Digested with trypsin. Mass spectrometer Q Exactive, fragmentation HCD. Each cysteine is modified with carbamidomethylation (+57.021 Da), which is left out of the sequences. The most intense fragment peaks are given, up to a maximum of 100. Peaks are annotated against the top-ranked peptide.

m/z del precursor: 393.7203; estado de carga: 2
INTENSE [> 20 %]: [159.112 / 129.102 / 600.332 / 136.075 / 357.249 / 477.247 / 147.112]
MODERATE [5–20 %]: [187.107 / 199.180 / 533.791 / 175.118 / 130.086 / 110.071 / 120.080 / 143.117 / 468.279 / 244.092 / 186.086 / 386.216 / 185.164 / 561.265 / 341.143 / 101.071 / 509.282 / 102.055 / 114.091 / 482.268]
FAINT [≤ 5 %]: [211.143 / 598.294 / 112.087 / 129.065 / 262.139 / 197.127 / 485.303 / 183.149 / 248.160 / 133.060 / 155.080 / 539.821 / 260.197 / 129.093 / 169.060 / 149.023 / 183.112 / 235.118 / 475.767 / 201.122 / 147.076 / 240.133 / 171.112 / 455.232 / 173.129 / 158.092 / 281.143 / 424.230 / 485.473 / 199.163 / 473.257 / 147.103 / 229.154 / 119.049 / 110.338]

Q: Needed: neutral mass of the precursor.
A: The m/z less the proton mass (1.00728), all multiplied by 2, is 785.426 Da.

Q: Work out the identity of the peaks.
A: y1 +K = 147.112 | y2 +L = 260.197 | y3 +P = 357.249 | y4 +Q = 485.303 | y5 +D = 600.332 | b2 +SV = 187.107 | y1-H2O = 129.102 | y1-NH3 = 130.086 | y4-NH3 = 468.279 | a2 = 159.112 | internal PL-CO = 183.149 | internal PL = 211.143 | internal DQ = 244.092 | internal DQP = 341.143 | imm. Q = 101.071

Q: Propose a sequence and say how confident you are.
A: SVDQPLK
Reliability: high, 99%
Next best: nothing close